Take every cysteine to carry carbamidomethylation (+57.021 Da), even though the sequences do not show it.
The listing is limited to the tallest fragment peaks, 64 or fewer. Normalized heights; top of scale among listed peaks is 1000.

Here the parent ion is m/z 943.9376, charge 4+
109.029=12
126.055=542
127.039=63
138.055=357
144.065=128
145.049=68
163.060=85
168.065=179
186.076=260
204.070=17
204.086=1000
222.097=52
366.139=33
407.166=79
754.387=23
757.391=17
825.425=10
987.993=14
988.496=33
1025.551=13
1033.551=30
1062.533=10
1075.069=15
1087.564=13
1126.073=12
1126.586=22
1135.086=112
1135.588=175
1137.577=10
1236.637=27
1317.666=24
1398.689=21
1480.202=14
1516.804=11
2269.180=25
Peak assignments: no assignments
Best hit: unidentified

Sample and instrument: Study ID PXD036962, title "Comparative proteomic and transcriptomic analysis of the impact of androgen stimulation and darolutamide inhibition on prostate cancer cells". Origin (species): Homo sapiens. Sample conditions: strain: VCaP; material: prostate cancer cell line. Enzymatic digestion was performed using trypsin. Tandem mass spectra were obtained on Q Exactive Plus by means of HCD fragmentation.